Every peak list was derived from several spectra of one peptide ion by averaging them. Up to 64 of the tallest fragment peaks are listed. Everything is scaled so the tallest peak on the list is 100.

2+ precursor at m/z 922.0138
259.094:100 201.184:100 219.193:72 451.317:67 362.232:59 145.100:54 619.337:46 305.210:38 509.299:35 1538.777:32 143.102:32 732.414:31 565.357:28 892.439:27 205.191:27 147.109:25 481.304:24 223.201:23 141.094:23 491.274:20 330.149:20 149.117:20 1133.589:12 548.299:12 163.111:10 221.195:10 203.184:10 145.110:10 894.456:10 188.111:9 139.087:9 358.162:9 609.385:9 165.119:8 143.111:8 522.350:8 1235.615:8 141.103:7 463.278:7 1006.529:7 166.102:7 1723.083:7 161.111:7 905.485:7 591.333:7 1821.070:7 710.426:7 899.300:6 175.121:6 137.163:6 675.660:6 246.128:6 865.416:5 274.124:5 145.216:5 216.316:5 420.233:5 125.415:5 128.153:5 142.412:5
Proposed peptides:
#1 (itraq8)-GEGAIC(cam)LQTSAK(itraq8), secure
PTMs: an iTRAQ 8-plex tag on the N-terminus, carbamidomethylation on C6 and an iTRAQ 8-plex tag on K12
Molecular formula: C64[13C]14H135N21[15N]2O25S
Matched intensity: 29%
Bond coverage: 10 of 11
Protein match: Protein YdhQ (ydhQ, P77552)
Residues: 358-369
Species: Escherichia coli
Stretches of unproven order: L7-Q8
Peak annotations: y1 (451.317), b1 (362.232), b4 (619.337), intact tag (305.210), b5 (732.414), b6 (892.439), b2 (491.274), b8 (1133.589), b3 (548.299), y3 (609.385), y2 (522.350), a2 (463.278), a4 (591.333), y4 (710.426)

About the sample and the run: Organism: Escherichia coli. Fragment ions were generated by HCD.